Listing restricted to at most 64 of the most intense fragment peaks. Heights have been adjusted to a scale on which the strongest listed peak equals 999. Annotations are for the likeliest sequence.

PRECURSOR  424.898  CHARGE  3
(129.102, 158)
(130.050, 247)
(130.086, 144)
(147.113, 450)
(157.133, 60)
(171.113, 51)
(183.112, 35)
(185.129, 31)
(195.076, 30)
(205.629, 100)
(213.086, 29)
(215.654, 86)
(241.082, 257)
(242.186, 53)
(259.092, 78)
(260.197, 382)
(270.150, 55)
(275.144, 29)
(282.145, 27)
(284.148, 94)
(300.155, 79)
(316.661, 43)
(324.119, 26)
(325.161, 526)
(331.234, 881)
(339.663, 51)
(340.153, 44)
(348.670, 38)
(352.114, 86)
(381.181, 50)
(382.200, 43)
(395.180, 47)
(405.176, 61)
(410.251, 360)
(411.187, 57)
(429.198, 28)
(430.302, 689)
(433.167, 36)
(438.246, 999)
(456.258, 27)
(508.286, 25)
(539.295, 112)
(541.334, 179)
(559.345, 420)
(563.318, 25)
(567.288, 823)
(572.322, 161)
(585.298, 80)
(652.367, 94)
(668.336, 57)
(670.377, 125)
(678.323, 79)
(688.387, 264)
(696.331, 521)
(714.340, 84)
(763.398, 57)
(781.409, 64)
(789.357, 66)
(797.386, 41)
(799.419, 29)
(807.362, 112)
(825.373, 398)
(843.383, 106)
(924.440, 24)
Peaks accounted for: {"147.113": "y1", "260.197": "y2", "331.234": "y3", "430.302": "y4", "215.654": "y4++", "559.345": "y5", "688.387": "y6", "572.322": "y10++", "456.258": "b4", "585.298": "b5", "714.340": "b6", "843.383": "b7", "129.102": "y1-H2O", "130.086": "y1-NH3", "242.186": "y2-H2O", "541.334": "y5-H2O", "670.377": "y6-H2O", "799.419": "y7-H2O", "563.318": "y10-H2O++", "325.161": "b3-H2O", "438.246": "b4-H2O", "567.288": "b5-H2O", "284.148": "b5-H2O++", "696.331": "b6-H2O", "348.670": "b6-H2O++", "825.373": "b7-H2O", "924.440": "b8-H2O", "157.133": "int(AL-CO)", "171.113": "int(VA)", "185.129": "int(AL)", "241.082": "int(EE-H2O)", "259.092": "int(EE)", "282.145": "int(EVA-H2O)", "300.155": "int(EVA)", "429.198": "int(EEVA)"}
Possible identities: {"EGRLEEEVALK": "99%"}
PTMs: none; Bonds covered: 8 of 10; Neutral mass: 1271.672 Da

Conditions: Experimental condition: run type: standard. Which fragmentation method? HCD. The sample consists of synthetic peptides.